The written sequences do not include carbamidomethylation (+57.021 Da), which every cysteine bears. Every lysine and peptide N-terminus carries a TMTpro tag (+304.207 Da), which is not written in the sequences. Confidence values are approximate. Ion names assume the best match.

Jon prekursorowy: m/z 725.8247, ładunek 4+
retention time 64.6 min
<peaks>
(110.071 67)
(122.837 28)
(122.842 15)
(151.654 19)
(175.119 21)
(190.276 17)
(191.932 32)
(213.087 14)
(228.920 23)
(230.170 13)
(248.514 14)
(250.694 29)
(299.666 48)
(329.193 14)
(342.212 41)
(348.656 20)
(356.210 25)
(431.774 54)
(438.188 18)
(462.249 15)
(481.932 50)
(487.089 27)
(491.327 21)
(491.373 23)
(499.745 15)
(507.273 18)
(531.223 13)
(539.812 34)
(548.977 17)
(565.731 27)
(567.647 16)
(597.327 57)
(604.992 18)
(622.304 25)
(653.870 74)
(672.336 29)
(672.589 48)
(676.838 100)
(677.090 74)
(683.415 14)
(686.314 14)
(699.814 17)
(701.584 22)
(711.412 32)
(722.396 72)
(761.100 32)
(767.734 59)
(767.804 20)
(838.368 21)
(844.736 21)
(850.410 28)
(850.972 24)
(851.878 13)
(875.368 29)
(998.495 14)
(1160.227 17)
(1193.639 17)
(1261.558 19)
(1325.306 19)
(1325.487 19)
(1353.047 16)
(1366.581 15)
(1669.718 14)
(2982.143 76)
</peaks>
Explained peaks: 110.07 imm H | 175.12 y1 | 329.19 y3 | 431.77 y5^2 | 481.93 y10^3 | 507.27 b2 | 539.81 y7^2 | 567.65 y13^3 | 597.33 y8^2 | 622.30 b3 | 653.87 y9^2 | 722.40 y10^2 | 850.97 y13^2 | 1193.64 y8
Peptide matches:
* SDDS(ph)S(ph)DEGSLHIDTDTKPGR (confidence 0.90)
* SDDS(ph)SDEGS(ph)LHIDTDTKPGR (confidence 0.05)
Calculated monoisotopic mass: 2899.2771 Da
Bonds covered: 10 of 19
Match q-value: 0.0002
Protein match: Lysine-specific demethylase PHF2 (Phf2, Q9WTU0)
Protein positions: 726-745
Observed mass: 2899.270 Da
Order taken from the database: S1-D2, S4-E7, G8-L10, T14-D15, T16-K17, P18-G19

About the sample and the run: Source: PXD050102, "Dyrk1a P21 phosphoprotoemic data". organism=Mus musculus. Experimental condition: material: whole brain; time: postnatal day 21; extract: phosphopeptide immunoaffinity enrichment. Digestion of the proteins employed trypsin. Instrument = Orbitrap Fusion; fragmentation = HCD.